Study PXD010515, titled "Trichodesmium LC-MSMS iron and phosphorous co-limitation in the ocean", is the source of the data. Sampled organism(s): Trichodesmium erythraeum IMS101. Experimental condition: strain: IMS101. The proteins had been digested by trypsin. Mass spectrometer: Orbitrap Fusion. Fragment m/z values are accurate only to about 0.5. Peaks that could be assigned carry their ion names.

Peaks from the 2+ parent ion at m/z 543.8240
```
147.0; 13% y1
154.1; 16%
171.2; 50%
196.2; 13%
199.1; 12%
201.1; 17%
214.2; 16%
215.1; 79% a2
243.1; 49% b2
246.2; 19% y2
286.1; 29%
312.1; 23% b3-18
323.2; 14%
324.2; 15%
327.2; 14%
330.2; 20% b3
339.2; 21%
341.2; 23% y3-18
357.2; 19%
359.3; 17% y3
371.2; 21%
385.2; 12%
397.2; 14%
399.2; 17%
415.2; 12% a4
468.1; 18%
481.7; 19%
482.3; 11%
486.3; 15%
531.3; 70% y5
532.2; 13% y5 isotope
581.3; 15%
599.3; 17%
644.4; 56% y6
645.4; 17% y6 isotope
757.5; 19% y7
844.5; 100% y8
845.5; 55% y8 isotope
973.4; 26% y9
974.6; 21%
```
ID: IESLIGDLVK
Certainty: near certain, 99%
Next best: none
Calculated mass: 1085.6332 Da; Precursor error: +0.2 ppm; Backbone bonds with an ion: 8 of 9; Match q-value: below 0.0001; From protein: Uncharacterized protein (Tery_1364, Q115Z8); Protein positions: 37-46; Protein's organism: Trichodesmium erythraeum; Residues whose order the peaks leave open: G6-D7